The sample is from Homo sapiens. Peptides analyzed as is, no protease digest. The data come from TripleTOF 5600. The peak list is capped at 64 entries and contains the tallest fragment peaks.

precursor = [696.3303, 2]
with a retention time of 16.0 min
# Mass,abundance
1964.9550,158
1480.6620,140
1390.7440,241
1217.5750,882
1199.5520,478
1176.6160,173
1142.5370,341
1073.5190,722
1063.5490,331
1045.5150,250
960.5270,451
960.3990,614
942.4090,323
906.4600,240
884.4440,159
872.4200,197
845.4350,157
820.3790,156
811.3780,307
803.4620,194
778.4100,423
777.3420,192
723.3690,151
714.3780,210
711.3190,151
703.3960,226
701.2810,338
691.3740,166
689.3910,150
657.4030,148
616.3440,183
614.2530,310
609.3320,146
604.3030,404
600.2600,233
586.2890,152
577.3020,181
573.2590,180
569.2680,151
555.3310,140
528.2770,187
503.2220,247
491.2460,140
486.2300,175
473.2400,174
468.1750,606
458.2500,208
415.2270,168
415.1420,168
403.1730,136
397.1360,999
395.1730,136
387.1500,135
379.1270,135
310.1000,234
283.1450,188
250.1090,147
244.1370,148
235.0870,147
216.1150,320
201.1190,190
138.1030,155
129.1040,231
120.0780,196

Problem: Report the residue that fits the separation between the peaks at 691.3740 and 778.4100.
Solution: A difference of 87.0360 is observed; it matches serine (S), residue mass 87.0320.

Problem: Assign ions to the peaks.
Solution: y7 (691.37), y8 +S (778.41), y9 +Q (906.46), b4 (415.14), b6 +AQ (614.25), b7 +S (701.28), b9 +KM (960.40), b10 +L (1073.52), b12 +SG (1217.58), b3-H2O (310.10), b4-H2O (397.14), b5-H2O (468.18), b8-H2O (811.38), b9-H2O (942.41), b11-H2O (1142.54), b12-H2O (1199.55), b12-H2O(2+) (600.26), a4 (387.15), internal LS (201.12), internal AQSK (415.23)

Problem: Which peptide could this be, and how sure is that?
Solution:
  [-17.0265]-QSESAQSKMLSGVG (prob. 0.99)

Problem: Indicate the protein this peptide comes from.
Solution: HLA class II histocompatibility antigen, DR beta 5 chain (HLA-DRB5, Q30154), residues 220 to 233.

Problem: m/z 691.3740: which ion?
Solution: At m/z 691.3740: y7, corresponding to the last 7 residues (KMLSGVG), charge 1+.

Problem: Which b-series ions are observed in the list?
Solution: b4, b6, b7, b9, b10 and b12.